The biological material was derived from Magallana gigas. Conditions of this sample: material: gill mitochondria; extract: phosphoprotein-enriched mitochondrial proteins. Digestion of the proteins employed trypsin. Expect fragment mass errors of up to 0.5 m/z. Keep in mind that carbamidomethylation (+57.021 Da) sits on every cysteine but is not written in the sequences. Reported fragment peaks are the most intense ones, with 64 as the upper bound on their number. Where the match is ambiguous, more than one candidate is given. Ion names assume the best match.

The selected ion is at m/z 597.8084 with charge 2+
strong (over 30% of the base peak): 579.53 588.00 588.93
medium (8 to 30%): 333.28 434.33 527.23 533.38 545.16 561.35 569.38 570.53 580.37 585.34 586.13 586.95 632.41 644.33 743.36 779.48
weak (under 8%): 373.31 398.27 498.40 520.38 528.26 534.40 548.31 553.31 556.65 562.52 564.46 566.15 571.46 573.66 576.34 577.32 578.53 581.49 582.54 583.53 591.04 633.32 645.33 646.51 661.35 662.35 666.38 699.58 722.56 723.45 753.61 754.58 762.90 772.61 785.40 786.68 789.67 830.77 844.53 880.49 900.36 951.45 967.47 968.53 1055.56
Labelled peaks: 333.28 y3, 434.33 y4, 533.38 y5, 632.41 y6, 779.48 y7, 880.49 y8, 398.27 b4-H2O, 644.33 b6-H2O, 743.36 b7-H2O, 844.53 b8-H2O, 534.40 y5 13C, 633.32 y6 13C
Candidate sequences: {"ENATFVVTGTR": 0.99}
Modifications: none
Elemental formula: C51H83N15O18
Precursor error: -1.5 ppm
Matched intensity: 22%
Precursor neutral mass: 1193.602 Da